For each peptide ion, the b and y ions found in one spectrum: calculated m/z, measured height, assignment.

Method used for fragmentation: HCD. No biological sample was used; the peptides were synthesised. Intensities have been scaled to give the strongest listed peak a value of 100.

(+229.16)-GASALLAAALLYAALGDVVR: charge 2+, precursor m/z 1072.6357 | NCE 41
175.119, 52 = y1+
274.187, 7 = y2+
287.192, 31 = b1+
358.229, 30 = b2+
373.256, 71 = y3+
445.261, 63 = b3+
516.298, 100 = b4+
545.304, 7 = y5+
629.382, 87 = b5+
658.388, 7 = y6+
729.425, 6 = y7+
742.466, 57 = b6+
800.462, 9 = y8+
813.503, 44 = b7+
884.540, 28 = b8+
955.577, 29 = b9+
963.526, 9 = y9+
1068.661, 8 = b10+
1076.610, 10 = y10+
1181.745, 5 = b11+
1189.694, 6 = y11+
1260.731, 7 = y12+
1331.768, 11 = y13+
1402.805, 13 = y14+
1515.889, 7 = y15+

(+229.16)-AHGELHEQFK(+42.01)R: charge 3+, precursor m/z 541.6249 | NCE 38
175.119, 28 = y1+
219.637, 8 = b2++
248.147, 11 = b3++
301.207, 12 = b1+
312.669, 53 = b4++
345.224, 8 = y2+
369.211, 15 = b5++
437.740, 24 = b6++
438.266, 16 = b2+
443.730, 61 = y6++
492.293, 18 = y3+
495.288, 14 = b3+
500.272, 16 = y7++
502.262, 26 = b7++
566.291, 15 = b8++
593.304, 5 = y9++
620.352, 55 = y4+
624.330, 97 = b4+
639.825, 7 = b9++
661.834, 10 = y10++
724.878, 3 = b10++
737.414, 62 = b5+
749.394, 100 = y5+
874.473, 3 = b6+
886.453, 30 = y6+
999.537, 6 = y7+
1185.601, 6 = y9+

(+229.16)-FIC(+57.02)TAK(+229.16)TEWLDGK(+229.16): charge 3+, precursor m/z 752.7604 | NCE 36
376.276, 15 = y1+
377.239, 10 = b1+
433.297, 21 = y2+
490.323, 4 = b2+
548.324, 6 = y3+
590.352, 4 = b6++
650.353, 2 = b3+
661.408, 5 = y4+
705.397, 5 = b8++
717.922, 2 = y8++
753.440, 100 = y9++
798.436, 2 = b9++
803.964, 1 = y10++
822.438, 1 = b5+
847.488, 5 = y5+
883.979, 3 = y11++
912.492, 3 = b11++
940.521, 2 = y12++
976.530, 2 = y6+
1077.578, 2 = y7+

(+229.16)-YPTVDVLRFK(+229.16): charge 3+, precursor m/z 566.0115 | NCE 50
340.226, 2 = y3++
376.276, 49 = y1+
393.234, 100 = b1+
396.768, 3 = y4++
446.303, 15 = y5++
490.286, 10 = b2+
523.344, 55 = y2+
553.350, 2 = y7++
587.345, 1 = b8++
591.334, 39 = b3+
603.874, 1 = y8++
652.400, 6 = y9++
679.445, 3 = y3+
690.402, 9 = b4+
792.529, 2 = y4+
805.429, 49 = b5+
891.598, 8 = y5+
904.498, 3 = b6+
1006.625, 4 = y6+
1017.582, 2 = b7+
1105.693, 3 = y7+
1206.741, 3 = y8+
1303.794, 3 = y9+

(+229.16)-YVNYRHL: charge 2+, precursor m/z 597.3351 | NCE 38
269.161, 54 = y2+
393.234, 31 = b1+
425.262, 4 = y3+
463.258, 100 = b5++
492.302, 26 = b2+
531.788, 29 = b6++
588.325, 17 = y4+
606.345, 46 = b3+
702.368, 9 = y5+
769.408, 23 = b4+
801.437, 18 = y6+
925.509, 14 = b5+

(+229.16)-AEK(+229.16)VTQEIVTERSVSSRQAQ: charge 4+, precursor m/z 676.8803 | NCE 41
147.076, 25 = y1+
218.114, 9 = y2+
301.207, 10 = b1+
394.258, 18 = b3++
430.250, 12 = b2+
443.792, 20 = b4++
494.316, 20 = b5++
502.273, 4 = y4+
509.773, 12 = y9++
558.345, 34 = b6++
574.294, 3 = y10++
589.305, 5 = y5+
615.028, 7 = b12+++
622.866, 100 = b7++
624.818, 1 = y11++
644.039, 3 = b13+++
674.352, 4 = y12++
676.337, 14 = y6+
679.408, 28 = b8++
706.072, 3 = b15+++
728.942, 9 = b9++
730.894, 8 = y13++
735.083, 6 = b16+++
759.090, 4 = y18+++
775.406, 9 = y7+
779.466, 2 = b10++
787.116, 6 = b17+++
795.416, 4 = y14++
802.105, 2 = y19+++
843.988, 2 = b11++
859.445, 5 = y15++
862.438, 20 = y8+
909.969, 7 = y16++
959.503, 4 = y17++

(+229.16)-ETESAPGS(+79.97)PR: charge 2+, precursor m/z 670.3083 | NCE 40
175.119, 45 = y1+
272.172, 100 = y2+
359.213, 27 = b1+
460.260, 11 = b2+
589.303, 22 = b3+
676.335, 36 = b4+
747.372, 50 = b5+

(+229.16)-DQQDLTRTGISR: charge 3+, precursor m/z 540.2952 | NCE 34
175.119, 17 = y1+
262.151, 2 = y2+
345.197, 15 = b1+
395.730, 2 = y7++
432.257, 6 = y4+
452.272, 100 = y8++
473.256, 5 = b2+
509.786, 2 = y9++
533.304, 11 = y5+
543.791, 5 = b7++
573.815, 2 = y10++
594.315, 1 = b8++
601.314, 3 = b3+
622.825, 4 = b9++
637.844, 14 = y11++
679.367, 7 = b10++
716.341, 31 = b4+
722.883, 9 = b11++
829.425, 3 = b5+

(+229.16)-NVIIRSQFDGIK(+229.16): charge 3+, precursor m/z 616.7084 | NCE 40
344.213, 39 = b1+
376.276, 62 = y1+
413.279, 10 = b5++
443.282, 63 = b2+
456.795, 2 = b6++
489.360, 10 = y2+
520.824, 5 = b7++
546.381, 100 = y3+
556.366, 77 = b3+
590.338, 2 = y8++
594.359, 4 = b8++
646.880, 4 = y9++
651.872, 70 = b9++
661.408, 28 = y4+
669.450, 31 = b4+
680.383, 13 = b10++
703.422, 9 = y10++
736.925, 6 = b11++
752.956, 7 = y11++
825.551, 2 = b5+
912.583, 4 = b6+
936.535, 6 = y6+
1023.567, 19 = y7+
1040.641, 1 = b7+
1302.737, 9 = b9+
1359.758, 5 = b10+
1472.842, 1 = b11+